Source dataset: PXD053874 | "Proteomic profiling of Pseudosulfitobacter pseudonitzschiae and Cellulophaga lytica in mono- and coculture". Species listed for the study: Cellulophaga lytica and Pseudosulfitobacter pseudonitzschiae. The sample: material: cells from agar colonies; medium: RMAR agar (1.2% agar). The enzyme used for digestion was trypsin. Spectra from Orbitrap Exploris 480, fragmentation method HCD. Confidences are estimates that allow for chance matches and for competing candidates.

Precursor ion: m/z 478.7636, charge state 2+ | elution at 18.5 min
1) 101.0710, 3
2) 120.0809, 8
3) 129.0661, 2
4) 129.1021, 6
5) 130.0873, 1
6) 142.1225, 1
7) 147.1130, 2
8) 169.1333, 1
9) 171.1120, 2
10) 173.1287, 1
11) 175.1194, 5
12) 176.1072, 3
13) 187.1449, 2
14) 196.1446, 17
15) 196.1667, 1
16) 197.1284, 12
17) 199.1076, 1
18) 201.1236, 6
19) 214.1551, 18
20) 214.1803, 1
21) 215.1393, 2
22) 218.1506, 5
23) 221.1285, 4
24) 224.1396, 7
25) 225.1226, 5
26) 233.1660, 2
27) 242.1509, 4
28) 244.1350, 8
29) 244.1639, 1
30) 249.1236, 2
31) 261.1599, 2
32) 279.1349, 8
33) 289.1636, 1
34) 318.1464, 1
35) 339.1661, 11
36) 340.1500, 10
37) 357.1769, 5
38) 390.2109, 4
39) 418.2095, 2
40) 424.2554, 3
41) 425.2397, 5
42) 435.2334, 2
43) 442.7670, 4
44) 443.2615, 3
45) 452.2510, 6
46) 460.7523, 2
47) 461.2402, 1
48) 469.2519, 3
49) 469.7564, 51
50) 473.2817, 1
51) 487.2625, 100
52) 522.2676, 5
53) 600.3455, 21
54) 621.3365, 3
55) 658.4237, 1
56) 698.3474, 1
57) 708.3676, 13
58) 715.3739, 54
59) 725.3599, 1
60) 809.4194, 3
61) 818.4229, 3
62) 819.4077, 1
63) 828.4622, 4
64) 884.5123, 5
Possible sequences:
  QIDIPTNR: 99%
Modifications: none | Theoretical neutral mass: 955.5087 Da | Mass error: +4.1 ppm | Backbone bonds with an ion: 7 of 7 | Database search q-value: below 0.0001 | Protein match: Oxidoreductase domain protein (Celly_1665, F0RAT3)
Fragment ions: [(101.0710, "a1"), (171.1120, "internal PT-CO"), (175.1194, "y1"), (199.1076, "internal PT"), (214.1551, "a2"), (224.1396, "b2-H2O"), (225.1226, "b2-NH3"), (242.1509, "b2"), (244.1350, "y4^2"), (289.1636, "y2"), (339.1661, "b3-H2O"), (340.1500, "b3-NH3"), (357.1769, "b3"), (390.2109, "y3"), (452.2510, "b4-H2O"), (469.2519, "y4-H2O"), (469.7564, "p-H2O^2"), (487.2625, "y4"), (600.3455, "y5"), (698.3474, "y6-NH3"), (715.3739, "y6"), (828.4622, "y7")]